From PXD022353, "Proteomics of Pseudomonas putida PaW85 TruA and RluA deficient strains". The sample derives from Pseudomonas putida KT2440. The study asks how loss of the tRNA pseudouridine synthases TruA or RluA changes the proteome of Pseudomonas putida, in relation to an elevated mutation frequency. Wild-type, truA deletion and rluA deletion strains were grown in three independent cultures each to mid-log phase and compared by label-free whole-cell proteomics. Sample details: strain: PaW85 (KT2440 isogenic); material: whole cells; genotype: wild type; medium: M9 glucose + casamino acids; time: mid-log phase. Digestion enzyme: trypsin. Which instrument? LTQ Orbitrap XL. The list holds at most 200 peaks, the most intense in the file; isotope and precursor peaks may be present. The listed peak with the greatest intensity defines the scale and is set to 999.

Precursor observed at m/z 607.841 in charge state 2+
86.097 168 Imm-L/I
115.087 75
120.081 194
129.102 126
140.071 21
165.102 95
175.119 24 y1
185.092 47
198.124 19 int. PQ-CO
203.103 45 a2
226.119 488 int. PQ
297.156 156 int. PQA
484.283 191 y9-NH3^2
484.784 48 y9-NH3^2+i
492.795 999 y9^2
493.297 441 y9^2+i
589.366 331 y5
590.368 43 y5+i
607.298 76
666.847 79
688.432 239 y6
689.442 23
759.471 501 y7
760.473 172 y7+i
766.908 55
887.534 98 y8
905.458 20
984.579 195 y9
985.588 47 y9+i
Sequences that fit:
1. ETPQAVTVITR, probability 0.95
Calculated monoisotopic mass: 1213.6667 Da
Intensity explained: 84%
Source protein: Outer membrane ferripyoverdine receptor FpvA, TonB-dependent (fpvA, Q88F81)
Location: 158-168
Species: Pseudomonas putida